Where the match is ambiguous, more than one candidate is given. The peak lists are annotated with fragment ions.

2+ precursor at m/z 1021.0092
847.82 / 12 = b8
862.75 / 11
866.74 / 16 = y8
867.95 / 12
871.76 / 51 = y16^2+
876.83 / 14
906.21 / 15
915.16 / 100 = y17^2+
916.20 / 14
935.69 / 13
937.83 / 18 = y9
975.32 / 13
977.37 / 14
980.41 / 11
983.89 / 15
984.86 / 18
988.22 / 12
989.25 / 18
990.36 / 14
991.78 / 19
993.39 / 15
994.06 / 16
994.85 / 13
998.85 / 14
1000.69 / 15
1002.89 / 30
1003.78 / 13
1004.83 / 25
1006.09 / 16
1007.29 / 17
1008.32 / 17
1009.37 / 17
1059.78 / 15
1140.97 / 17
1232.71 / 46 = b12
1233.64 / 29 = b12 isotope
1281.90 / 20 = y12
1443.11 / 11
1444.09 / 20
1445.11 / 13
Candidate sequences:
- IVSPSYLSQEAGTFEGVEK - very likely, 90%
Chemical formula: C91H141N21O32
Explained intensity: 37%
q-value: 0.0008
Protein: Beta-glucuronidase C-terminal domain-containing protein (SELMODRAFT_105931, D8S0W9)
Protein positions: 260-278
Observed mass: 2040.004 Da

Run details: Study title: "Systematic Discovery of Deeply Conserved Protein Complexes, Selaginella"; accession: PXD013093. The biological source of the sample is Selaginella moellendorffii. Sample conditions: run type: fraction series; material: green tissue; extract: native protein extract, size exclusion chromatography; fraction: SEC fraction 23. The proteins were cleaved with trypsin. Instrument = Orbitrap Fusion Lumos. Fragment tolerance: 0.5 m/z.